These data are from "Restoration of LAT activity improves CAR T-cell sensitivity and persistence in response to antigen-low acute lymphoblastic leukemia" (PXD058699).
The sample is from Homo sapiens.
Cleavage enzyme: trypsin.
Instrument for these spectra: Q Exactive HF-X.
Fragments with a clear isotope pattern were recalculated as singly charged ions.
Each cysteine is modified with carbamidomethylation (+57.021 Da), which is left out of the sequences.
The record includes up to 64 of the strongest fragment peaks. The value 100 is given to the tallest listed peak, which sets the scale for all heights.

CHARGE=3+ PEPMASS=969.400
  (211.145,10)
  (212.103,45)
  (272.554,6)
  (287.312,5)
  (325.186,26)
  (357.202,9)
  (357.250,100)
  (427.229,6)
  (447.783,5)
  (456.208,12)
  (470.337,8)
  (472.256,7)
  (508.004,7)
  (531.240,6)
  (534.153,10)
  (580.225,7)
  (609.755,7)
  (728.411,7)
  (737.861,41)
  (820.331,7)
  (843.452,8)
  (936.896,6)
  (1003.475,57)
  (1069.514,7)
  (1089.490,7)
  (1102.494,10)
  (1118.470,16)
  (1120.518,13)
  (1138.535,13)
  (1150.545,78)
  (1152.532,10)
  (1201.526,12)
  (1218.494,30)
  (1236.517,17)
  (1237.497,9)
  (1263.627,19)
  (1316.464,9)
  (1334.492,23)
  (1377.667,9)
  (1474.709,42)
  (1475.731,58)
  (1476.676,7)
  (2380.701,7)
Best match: DTAS[+79.9663]VKSSS[+79.9663]S[+79.9663]LEPNLFCDEEIPIK
Conf.: less likely
Close rivals: DTAS[+79.9663]VKSS[+79.9663]SS[+79.9663]LEPNLFCDEEIPIK [less likely]; DTAS[+79.9663]VKS[+79.9663]SSS[+79.9663]LEPNLFCDEEIPIK [less likely]; DTAS[+79.9663]VKSS[+79.9663]S[+79.9663]SLEPNLFCDEEIPIK [less likely]
Peak annotations for the first candidate:
  (211.145,10) internal-IP
  (212.103,45) internal-PN
  (272.554,6) unknown
  (287.312,5) unknown
  (325.186,26) internal-PNL
  (357.202,9) unknown
  (357.250,100) y3
  (427.229,6) unknown
  (447.783,5) unknown
  (456.208,12) b5-98
  (470.337,8) y4
  (472.256,7) internal-PNLF
  (508.004,7) unknown
  (531.240,6) unknown
  (534.153,10) internal-CDEE
  (580.225,7) unknown
  (609.755,7) unknown
  (728.411,7) y6
  (737.861,41) y12^2
  (820.331,7) unknown
  (843.452,8) y7
  (936.896,6) unknown
  (1003.475,57) y8
  (1069.514,7) unknown
  (1089.490,7) unknown
  (1102.494,10) unknown
  (1118.470,16) unknown
  (1120.518,13) unknown
  (1138.535,13) unknown
  (1150.545,78) y9
  (1152.532,10) unknown
  (1201.526,12) unknown
  (1218.494,30) unknown
  (1236.517,17) unknown
  (1237.497,9) unknown
  (1263.627,19) y10
  (1316.464,9) unknown
  (1334.492,23) b12-98
  (1377.667,9) y11
  (1474.709,42) y12
  (1475.731,58) unknown
  (1476.676,7) unknown
  (2380.701,7) unknown